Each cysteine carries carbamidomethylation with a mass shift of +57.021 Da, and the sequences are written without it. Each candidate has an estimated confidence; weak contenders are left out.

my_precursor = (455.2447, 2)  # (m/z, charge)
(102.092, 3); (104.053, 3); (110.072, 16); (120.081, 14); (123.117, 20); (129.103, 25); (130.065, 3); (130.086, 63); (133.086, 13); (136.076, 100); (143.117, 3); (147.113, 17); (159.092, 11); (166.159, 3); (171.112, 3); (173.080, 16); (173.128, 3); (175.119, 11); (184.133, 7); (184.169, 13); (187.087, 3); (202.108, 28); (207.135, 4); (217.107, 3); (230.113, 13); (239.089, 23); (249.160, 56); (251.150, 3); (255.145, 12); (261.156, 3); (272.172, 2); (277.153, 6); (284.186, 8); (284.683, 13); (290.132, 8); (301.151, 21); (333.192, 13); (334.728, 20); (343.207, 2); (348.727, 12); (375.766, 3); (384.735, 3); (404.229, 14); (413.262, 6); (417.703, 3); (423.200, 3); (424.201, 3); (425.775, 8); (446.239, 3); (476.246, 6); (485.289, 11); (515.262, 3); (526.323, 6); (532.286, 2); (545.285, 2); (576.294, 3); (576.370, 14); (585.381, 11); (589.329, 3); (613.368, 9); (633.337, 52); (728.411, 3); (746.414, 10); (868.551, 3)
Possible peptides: {"YITQAWK": "confident"}
Molecular formula: C44H64N10O11
Monoisotopic mass: 908.4756 Da
Share of listed intensity explained: 52%
Bond coverage: 6 of 6
Source protein: Adenylate kinase 9 (AK9, Q5TCS8)
Residues: 49-55
Organism: Homo sapiens
Measured neutral mass: 908.475 Da
Order not fixed by the main ion series: none
Ion assignments:
y1-H2O: 129.10
y1-NH3: 130.09
immonium Y: 136.08
y1: 147.11
immonium W: 159.09
TQ internal: 230.11
a2: 249.16
b2: 277.15
TQA internal: 301.15
y2: 333.19
y3: 404.23
p-H2O(2+): 446.24
y4-NH3: 515.26
y4: 532.29
y5: 633.34
y6-H2O: 728.41
y6: 746.41

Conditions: Species of origin: Homo sapiens. The protease used was trypsin. Fragmentation type: HCD.